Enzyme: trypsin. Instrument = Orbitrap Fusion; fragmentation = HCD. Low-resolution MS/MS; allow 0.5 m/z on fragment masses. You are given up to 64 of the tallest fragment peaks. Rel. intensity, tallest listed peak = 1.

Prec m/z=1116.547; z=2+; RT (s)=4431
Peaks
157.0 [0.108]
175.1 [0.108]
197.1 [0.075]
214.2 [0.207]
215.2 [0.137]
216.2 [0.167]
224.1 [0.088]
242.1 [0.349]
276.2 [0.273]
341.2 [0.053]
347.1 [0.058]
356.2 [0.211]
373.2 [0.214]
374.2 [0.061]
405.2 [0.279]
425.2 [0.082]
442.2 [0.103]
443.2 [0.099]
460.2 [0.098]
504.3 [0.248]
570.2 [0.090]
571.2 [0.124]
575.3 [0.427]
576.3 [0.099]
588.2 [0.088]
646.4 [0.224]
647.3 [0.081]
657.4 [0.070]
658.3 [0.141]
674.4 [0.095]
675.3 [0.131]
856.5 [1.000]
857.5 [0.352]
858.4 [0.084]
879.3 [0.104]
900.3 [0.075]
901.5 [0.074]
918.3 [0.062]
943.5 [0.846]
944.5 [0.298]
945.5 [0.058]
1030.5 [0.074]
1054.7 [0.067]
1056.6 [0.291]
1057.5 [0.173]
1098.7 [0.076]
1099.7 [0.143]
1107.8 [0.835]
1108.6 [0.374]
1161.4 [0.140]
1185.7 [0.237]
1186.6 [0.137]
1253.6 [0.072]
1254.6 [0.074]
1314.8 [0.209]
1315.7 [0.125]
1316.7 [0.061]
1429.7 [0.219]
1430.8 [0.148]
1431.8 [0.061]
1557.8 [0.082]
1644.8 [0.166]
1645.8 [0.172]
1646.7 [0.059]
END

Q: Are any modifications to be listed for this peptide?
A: No reportable modification.

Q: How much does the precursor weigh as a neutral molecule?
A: 2231.079 Da, the result of (m/z minus 1.00728) times 2.

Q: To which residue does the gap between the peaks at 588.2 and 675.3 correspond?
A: The interval measures 87.1 and matches serine (S), residue mass 87.0.

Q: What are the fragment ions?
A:
175.1,y1
276.2,y2
405.2,y3
504.3,y4
575.3,y5
646.4,y6
856.5,y8
943.5,y9
1056.6,y10
1185.7,y11
1314.8,y12
1429.7,y13
1557.8,y14
1644.8,y15
242.1,b2
373.2,b3
460.2,b4
588.2,b5
675.3,b6
918.3,b8
224.1,b2-H2O
356.2,b3-NH3
442.2,b4-H2O
570.2,b5-H2O
571.2,b5-NH3
657.4,b6-H2O
658.3,b6-NH3
900.3,b8-H2O
1030.5,b9-NH3
214.2,a2
1107.8,precursor-H2O^2
374.2,b3 iso1
576.3,y5 iso1
857.5,y8 iso1
944.5,y9 iso1
1057.5,y10 iso1
1186.6,y11 iso1
1315.7,y12 iso1
1430.8,y13 iso1
1645.8,y15 iso1

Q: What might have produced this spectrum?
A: QLMSQSQDEELSPLAAVETR, confident, 99%

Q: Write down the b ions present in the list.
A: b2, b3, b4, b5, b6 and b8.